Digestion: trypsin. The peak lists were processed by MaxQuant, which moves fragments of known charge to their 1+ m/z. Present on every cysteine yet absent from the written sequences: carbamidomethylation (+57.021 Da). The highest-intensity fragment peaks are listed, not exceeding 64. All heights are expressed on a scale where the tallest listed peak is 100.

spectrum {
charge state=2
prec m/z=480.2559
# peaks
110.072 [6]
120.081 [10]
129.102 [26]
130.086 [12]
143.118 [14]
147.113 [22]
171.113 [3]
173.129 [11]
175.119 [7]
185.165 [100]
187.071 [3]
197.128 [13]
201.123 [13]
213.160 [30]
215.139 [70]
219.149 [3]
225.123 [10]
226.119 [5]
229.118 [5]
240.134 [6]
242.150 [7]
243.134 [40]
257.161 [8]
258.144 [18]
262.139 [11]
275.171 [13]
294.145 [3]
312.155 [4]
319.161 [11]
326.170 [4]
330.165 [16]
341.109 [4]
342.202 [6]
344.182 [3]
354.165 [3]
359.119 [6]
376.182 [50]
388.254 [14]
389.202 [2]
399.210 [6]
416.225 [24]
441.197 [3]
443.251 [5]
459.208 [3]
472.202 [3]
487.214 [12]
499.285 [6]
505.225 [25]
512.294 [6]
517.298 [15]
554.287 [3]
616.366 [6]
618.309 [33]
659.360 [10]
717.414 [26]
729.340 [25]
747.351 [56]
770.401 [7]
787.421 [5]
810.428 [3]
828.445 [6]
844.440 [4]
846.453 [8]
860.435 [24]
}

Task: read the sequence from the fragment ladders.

A neutral mass of 958.497 Da follows from the precursor at m/z 480.2559 with charge 2+.

y fragments, read from the C-terminus, starting with one water and one proton (19.018):
y1 147.113: +128.095 = K
y2 262.139: +115.026 = D
y3 319.161: +57.022 = G
y4 376.182: +57.021 = G
y5 505.225: +129.043 = E
y6 618.309: +113.084 = L/I
y7 747.351: +129.042 = E
y8 860.435: +113.084 = L/I
Last y ion to MH+: 99.07 = V

b series, read from the N-terminus, starting from a proton (1.007):
b2 213.160: +212.153 = a mass that would fit L/I + V
b3 342.202: +129.042 = E

Match: VLELEGGDK, calculated mass 958.497 Da. The ladders do not distinguish L from I.

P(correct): 0.99
Matched peaks:
ion	m/z
y1	147.11
y2	262.14
y3	319.16
y4	376.18
y5	505.23
y6	618.31
y7	747.35
y8	860.44
b2	213.16
b3	342.20
y1-H2O	129.10
y1-NH3	130.09
y5-H2O	487.21
y7-H2O	729.34
a2	185.17
EG internal	187.07
LE-CO internal	215.14
LE-H2O internal	225.12
LE internal	243.13
EGGD internal	359.12